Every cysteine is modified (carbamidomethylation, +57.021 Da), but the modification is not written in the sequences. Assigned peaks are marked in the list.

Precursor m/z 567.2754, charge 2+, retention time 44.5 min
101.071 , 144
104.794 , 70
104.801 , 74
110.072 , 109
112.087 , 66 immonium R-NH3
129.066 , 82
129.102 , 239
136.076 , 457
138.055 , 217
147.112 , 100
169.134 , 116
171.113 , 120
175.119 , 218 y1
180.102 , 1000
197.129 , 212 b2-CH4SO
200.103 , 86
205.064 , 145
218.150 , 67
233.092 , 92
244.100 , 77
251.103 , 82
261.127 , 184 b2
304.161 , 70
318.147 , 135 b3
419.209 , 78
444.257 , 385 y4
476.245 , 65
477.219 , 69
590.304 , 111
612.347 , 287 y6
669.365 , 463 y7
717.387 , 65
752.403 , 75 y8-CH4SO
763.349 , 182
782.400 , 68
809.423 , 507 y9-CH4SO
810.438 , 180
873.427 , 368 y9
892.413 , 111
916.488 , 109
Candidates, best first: {"IM[Oxidation]GM[Oxidation]GPAPATR": "very strong"}
Matched intensity: 40%
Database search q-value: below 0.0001
Source protein: Beta-ketoadipyl-CoA thiolase (pcaF, A0ABR4RCN1)
Species: Bordetella bronchiseptica
Residues whose order the peaks leave open: I1-M2, P6-A7, P8-T10

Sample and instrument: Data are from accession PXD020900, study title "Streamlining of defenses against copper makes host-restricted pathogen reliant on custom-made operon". The sample derives from Bordetella bronchiseptica. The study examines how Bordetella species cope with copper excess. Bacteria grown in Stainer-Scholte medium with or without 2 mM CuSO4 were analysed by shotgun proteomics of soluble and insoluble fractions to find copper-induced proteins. French press lysis; ultracentrifugation into soluble and insoluble fractions; short SDS-PAGE stacking, one gel slice per sample, in-gel trypsin digestion; nanoLC C18 500 mm, 170 min gradient; Q Exactive HCD top-15 DDA. Recorded for this sample: material: cells; medium: Stainer-Scholte medium. Protease: trypsin. Instrument | Q Exactive.